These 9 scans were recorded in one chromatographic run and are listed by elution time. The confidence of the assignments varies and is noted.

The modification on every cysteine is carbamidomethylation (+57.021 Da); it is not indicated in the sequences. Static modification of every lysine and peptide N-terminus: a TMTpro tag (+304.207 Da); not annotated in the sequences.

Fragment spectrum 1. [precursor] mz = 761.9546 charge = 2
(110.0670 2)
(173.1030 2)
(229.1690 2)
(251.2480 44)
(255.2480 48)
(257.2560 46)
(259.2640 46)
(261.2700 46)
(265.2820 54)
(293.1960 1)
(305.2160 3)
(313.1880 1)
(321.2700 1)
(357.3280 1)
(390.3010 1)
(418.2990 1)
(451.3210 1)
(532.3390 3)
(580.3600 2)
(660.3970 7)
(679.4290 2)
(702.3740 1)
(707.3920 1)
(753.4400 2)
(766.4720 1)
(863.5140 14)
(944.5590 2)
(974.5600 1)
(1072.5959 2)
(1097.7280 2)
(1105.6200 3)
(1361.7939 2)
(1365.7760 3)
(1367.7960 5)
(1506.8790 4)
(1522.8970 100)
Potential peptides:
1) LNQPSVEK [90%]
Peaks accounted for: 305.2160 (cleaved tag), 390.3010 (a1), 418.2990 (b1), 451.3210 (y1), 532.3390 (b2), 580.3600 (y2), 660.3970 (b3), 679.4290 (y3), 753.4400 (parent-17^2+), 766.4720 (y4), 863.5140 (y5), 974.5600 (y6-17), 1072.5959 (b7), 1105.6200 (y7), 1522.8970 (parent)

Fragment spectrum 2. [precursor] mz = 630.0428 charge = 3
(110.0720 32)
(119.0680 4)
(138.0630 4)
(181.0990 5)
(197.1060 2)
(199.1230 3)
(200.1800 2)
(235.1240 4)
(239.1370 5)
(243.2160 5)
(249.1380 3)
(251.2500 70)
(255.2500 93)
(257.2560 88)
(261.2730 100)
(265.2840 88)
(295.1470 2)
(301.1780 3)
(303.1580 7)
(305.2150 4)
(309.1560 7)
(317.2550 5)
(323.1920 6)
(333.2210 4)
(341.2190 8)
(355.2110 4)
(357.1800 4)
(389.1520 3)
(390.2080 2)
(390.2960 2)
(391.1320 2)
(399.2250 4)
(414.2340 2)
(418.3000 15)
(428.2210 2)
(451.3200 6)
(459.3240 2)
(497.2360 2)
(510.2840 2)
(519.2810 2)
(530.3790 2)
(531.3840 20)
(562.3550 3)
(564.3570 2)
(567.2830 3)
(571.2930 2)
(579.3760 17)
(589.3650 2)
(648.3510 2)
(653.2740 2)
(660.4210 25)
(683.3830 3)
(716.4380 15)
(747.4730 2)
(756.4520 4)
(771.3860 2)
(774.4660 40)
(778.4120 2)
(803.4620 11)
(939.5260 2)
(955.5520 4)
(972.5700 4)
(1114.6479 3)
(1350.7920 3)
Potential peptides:
1) LLENPTISHQK [99%]
Peaks accounted for: 110.0720 (imm H), 305.2150 (cleaved tag), 390.2960 (a1), 399.2250 (int. PTIS), 418.3000 (b1), 451.3200 (y1), 531.3840 (b2), 562.3550 (y2-17), 579.3760 (y2), 660.4210 (b3), 716.4380 (y3), 756.4520 (b4-18), 774.4660 (b4), 803.4620 (y4), 955.5520 (b6-17), 972.5700 (b6), 1114.6479 (y7)

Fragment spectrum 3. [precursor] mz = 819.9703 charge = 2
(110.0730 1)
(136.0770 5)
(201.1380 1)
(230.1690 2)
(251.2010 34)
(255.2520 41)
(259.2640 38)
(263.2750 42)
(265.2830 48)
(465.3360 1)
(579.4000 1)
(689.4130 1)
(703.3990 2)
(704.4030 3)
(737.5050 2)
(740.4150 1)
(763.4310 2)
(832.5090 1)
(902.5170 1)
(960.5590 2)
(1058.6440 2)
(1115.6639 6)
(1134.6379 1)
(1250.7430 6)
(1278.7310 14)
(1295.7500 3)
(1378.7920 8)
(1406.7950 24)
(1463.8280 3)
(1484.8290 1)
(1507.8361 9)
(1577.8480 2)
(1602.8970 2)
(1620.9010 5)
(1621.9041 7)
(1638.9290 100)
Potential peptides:
1) KSYAGYQTL [90%]
Peaks accounted for: 136.0770 (imm Y), 737.5050 (b1), 1058.6440 (b4), 1115.6639 (b5), 1278.7310 (b6), 1378.7920 (a7), 1406.7950 (b7), 1507.8361 (b8), 1638.9290 (parent)

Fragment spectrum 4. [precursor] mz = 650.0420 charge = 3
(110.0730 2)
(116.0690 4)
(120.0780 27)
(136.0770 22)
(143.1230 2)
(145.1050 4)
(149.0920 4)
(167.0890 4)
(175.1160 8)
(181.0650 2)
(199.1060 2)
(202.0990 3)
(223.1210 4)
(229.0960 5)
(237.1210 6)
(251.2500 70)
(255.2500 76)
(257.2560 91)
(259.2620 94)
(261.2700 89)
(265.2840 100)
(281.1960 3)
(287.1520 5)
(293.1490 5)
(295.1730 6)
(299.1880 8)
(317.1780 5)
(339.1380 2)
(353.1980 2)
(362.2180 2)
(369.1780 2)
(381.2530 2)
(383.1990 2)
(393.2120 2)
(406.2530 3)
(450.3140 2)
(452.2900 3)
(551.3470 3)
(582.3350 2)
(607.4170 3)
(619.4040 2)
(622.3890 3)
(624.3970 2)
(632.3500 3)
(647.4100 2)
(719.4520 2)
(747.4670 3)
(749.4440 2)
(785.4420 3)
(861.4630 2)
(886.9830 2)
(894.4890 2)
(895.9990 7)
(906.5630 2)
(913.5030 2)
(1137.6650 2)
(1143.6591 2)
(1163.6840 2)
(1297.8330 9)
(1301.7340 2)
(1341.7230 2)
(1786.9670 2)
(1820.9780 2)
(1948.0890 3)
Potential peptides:
1) FVAYQEAVEKR [90%]
Peaks accounted for: 120.0780 (imm F), 136.0770 (imm Y), 175.1160 (y1), 452.2900 (b1), 551.3470 (b2), 582.3350 (y7^2+), 607.4170 (y2), 622.3890 (b3), 785.4420 (b4), 906.5630 (y5), 913.5030 (b5), 1163.6840 (y7), 1341.7230 (b9)

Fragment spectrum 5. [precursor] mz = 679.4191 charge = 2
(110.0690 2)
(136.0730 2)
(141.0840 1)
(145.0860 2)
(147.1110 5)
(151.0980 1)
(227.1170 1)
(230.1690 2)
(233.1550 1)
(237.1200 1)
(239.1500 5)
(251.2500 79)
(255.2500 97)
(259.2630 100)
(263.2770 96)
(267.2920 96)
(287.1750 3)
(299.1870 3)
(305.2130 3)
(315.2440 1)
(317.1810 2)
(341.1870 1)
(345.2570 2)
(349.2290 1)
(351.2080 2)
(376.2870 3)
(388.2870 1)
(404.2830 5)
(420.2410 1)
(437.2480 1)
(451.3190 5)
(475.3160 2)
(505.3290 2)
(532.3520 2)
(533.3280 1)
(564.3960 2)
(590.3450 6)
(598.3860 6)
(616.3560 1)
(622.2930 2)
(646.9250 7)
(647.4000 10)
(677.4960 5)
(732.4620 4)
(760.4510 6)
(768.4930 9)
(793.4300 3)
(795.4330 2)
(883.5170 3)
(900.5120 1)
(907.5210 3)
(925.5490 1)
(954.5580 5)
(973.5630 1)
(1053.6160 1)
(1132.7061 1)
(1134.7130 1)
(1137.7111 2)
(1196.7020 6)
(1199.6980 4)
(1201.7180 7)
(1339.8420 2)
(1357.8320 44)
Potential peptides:
1) VADGIFK [45%]
2) VAGDIFK [25%]
Peaks accounted for for the leading candidate: 305.2130 (cleaved tag), 376.2870 (a1), 404.2830 (b1), 451.3190 (y1), 475.3160 (b2), 590.3450 (b3), 598.3860 (y2), 760.4510 (b5), 768.4930 (y4), 883.5170 (y5), 907.5210 (b6), 954.5580 (y6), 1357.8320 (parent)

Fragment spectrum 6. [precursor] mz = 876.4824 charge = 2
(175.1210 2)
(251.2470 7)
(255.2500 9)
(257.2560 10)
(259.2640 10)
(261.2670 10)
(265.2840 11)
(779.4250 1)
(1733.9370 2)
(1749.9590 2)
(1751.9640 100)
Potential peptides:
1) TMLESAGGLIQTAR [60%]
Peaks accounted for: 175.1210 (y1), 779.4250 (b4), 1751.9640 (parent)

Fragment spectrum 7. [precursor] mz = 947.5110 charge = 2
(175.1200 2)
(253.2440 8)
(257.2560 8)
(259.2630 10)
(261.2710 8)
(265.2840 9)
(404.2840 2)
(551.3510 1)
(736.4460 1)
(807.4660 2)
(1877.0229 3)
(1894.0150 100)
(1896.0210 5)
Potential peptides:
1) VFANAPDSACVIGLR [90%]
Peaks accounted for: 175.1200 (y1), 404.2840 (b1), 551.3510 (b2), 736.4460 (b4), 807.4660 (b5), 1894.0150 (parent)

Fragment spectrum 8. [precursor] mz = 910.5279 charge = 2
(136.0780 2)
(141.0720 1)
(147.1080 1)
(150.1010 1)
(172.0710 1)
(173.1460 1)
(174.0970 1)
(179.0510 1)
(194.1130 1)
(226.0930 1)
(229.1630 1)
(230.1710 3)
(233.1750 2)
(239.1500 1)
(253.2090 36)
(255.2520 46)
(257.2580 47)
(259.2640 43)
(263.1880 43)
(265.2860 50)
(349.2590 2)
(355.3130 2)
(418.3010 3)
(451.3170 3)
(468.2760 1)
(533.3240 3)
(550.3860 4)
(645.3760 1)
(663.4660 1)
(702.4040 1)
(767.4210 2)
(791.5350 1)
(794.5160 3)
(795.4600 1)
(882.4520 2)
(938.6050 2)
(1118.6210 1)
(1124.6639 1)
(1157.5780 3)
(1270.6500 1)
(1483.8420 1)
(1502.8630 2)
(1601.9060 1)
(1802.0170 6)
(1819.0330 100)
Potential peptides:
1) LDYADFQIVK [90%]
Peaks accounted for: 136.0780 (imm Y), 418.3010 (b1), 451.3170 (y1), 533.3240 (b2), 550.3860 (y2), 663.4660 (y3), 767.4210 (b4), 791.5350 (y4), 882.4520 (b5), 938.6050 (y5), 1124.6639 (y7), 1157.5780 (b7), 1270.6500 (b8)

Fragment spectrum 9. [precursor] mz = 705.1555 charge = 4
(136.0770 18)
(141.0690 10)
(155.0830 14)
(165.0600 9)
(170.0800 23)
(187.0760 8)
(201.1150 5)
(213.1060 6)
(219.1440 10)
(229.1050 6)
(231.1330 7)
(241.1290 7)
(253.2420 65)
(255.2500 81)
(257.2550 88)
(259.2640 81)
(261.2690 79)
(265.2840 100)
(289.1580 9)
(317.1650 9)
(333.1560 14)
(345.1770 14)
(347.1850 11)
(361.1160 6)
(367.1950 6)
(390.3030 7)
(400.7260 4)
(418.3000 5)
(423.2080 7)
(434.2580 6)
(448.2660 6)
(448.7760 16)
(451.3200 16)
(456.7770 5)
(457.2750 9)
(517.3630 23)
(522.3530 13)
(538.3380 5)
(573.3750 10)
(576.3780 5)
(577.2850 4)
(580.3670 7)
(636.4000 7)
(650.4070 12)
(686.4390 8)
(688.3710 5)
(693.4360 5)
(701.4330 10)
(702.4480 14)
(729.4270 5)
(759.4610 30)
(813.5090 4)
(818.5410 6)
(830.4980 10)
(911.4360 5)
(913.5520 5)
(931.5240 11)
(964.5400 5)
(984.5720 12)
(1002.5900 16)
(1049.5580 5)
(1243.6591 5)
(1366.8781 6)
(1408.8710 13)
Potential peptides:
1) LVGQGATAVLLDLPNSGGEAQAK [99%]
Peaks accounted for: 390.3030 (a1), 418.3000 (b1), 451.3200 (y1), 517.3630 (b2), 522.3530 (y2), 650.4070 (y3), 688.3710 (y11^2+), 702.4480 (b4), 759.4610 (b5), 830.4980 (b6), 913.5520 (b7-18), 964.5400 (y7), 984.5720 (b8-18), 1002.5900 (b8), 1049.5580 (y19-18^2+)

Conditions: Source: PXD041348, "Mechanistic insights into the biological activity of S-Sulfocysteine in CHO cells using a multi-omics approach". The biological material was derived from Cricetulus griseus. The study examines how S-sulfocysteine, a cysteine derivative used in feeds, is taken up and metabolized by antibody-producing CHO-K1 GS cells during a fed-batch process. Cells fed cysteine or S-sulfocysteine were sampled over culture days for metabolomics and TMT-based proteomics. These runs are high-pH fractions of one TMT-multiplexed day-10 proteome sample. Conditions of this sample: run type: fraction series; strain: CHO-K1 GS; material: cells; extract: tryptic peptides, high pH reversed-phase fraction; fraction: fraction 3. Digestion enzyme: trypsin. MS/MS acquired on timsTOF Pro.